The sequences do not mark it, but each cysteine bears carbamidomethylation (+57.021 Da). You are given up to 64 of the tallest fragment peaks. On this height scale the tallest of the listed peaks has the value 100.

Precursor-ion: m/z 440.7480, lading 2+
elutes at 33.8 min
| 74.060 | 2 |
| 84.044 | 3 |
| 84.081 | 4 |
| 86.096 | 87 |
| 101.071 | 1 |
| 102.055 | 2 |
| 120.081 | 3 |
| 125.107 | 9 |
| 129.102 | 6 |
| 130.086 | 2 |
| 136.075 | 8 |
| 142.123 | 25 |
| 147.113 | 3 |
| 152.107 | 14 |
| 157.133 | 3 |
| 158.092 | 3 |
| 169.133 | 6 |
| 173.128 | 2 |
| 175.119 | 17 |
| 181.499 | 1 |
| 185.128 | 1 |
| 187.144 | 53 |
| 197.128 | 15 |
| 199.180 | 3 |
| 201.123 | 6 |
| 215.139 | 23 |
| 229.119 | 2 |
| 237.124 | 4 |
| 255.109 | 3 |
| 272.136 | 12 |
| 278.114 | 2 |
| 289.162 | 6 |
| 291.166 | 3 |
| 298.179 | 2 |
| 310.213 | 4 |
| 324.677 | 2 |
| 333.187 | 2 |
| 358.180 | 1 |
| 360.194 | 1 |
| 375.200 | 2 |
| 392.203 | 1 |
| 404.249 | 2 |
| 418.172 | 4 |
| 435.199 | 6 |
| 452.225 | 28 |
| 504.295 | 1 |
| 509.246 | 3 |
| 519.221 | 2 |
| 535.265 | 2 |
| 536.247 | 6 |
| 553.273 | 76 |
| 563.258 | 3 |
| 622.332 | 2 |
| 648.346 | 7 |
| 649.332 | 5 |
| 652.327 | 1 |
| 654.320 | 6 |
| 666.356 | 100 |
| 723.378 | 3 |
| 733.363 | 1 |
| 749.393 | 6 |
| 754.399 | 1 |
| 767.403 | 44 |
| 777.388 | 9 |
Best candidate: LTLTYNR
Estimated confidence: very strong
Modifications: none | Theoretical neutral mass: 879.4814 Da | Matched intensity: 77% | Backbone bonds with an ion: 6 of 6 | Protein's organism: Pisum sativum | Observed mass: 879.481 Da
Interpreted peaks: 175.119 [y1], 289.162 [y2], 452.225 [y3], 553.273 [y4], 666.356 [y5], 767.403 [y6], 215.139 [b2], 158.092 [y1-NH3], 272.136 [y2-NH3], 435.199 [y3-NH3], 535.265 [y4-H2O], 536.247 [y4-NH3], 648.346 [y5-H2O], 649.332 [y5-NH3], 324.677 [y5-H2O++], 749.393 [y6-H2O], 375.200 [y6-H2O++], 197.128 [b2-H2O], 310.213 [b3-H2O], 187.144 [a2], 278.114 [int. YN], 74.060 [imm. T], 86.096 [imm. L/I], 136.075 [imm. Y]

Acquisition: The sample material stems from Lathyrus oleraceus. Sample conditions: material: chloroplast membrane fraction; extract: sucrose gradient membrane fraction, in-gel tryptic digest. The digestion used trypsin. Mass spectrometer used: Orbitrap Eclipse.